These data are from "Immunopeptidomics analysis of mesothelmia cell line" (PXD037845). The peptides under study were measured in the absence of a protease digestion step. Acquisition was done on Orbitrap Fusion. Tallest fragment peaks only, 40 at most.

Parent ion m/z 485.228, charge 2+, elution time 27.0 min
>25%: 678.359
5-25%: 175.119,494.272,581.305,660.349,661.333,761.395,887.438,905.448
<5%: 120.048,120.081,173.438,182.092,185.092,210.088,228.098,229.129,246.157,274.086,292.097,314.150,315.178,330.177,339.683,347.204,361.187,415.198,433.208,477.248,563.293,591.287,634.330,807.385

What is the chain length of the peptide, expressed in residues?
9 residues in total.

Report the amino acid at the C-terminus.
The residue is arginine (R).

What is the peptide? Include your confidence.
1) GSM[Oxidation]PSFTAR | 0.99

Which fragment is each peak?
120.081 [F immonium], 175.119 [y1], 185.092 [internal PS], 228.098 [b3-CH4SO], 229.129 [y2-NH3], 246.157 [y2], 274.086 [b3-H2O], 292.097 [b3], 330.177 [y3-NH3], 339.683 [y6++], 347.204 [y3], 433.208 [internal PSFT], 477.248 [y4-NH3], 494.272 [y4], 563.293 [y5-H2O], 581.305 [y5], 660.349 [y6-H2O], 661.333 [y6-NH3], 678.359 [y6], 761.395 [y7-CH4SO], 807.385 [y7-H2O]

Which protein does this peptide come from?
RING finger protein 37 (UBOX5, O94941), residues 440 to 448.